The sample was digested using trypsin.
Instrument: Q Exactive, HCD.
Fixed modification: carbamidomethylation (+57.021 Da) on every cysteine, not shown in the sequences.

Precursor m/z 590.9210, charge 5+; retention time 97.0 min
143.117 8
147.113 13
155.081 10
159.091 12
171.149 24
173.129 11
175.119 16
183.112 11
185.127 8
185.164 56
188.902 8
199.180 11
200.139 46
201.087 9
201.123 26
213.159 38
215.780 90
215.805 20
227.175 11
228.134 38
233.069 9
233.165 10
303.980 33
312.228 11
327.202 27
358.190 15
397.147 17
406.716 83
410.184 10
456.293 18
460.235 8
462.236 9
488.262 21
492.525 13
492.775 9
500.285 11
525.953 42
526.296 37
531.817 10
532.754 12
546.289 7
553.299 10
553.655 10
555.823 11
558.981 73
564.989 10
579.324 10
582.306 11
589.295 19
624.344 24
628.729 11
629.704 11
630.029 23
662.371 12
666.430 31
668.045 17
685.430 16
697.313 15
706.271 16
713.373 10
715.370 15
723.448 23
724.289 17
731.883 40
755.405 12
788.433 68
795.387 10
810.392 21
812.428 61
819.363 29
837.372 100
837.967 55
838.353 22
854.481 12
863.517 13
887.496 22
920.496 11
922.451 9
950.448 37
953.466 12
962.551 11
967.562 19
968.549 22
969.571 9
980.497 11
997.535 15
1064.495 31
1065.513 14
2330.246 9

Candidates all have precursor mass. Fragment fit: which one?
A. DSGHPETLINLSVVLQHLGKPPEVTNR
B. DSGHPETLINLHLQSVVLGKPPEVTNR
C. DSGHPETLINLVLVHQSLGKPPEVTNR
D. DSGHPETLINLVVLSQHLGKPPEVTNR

D, that is, DSGHPETLINLVVLSQHLGKPPEVTNR.

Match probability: 99%
Matched peaks: internal-LS-CO (173.129) | y1 (175.119) | internal-LS-H2O (183.112) | internal-LV-CO (185.164) | internal-LI-CO (199.180) | internal-IN-CO (200.139) | internal-LS (201.123) | internal-LV (213.159) | internal-LI (227.175) | internal-IN (228.134) | internal-LVV (312.228) | internal-NLV (327.202) | y6²⁺ (358.190) | b4 (397.147) | y7²⁺ (406.716) | b8-H2O²⁺ (410.184) | y13³⁺ (488.262) | y14³⁺ (525.953) | b10²⁺ (532.754) | y10²⁺ (555.823) | y15³⁺ (558.981) | b11²⁺ (589.295) | y11²⁺ (624.344) | y17³⁺ (629.704) | b7-H2O (706.271) | y6 (715.370) | b7 (724.289) | y13²⁺ (731.883) | b15²⁺ (788.433) | y7-NH3 (795.387) | y7 (812.428) | b8-H2O (819.363) | b8 (837.372) | y15²⁺ (837.967) | y16²⁺ (887.496) | b9 (950.448) | y9 (997.535) | b10 (1064.495)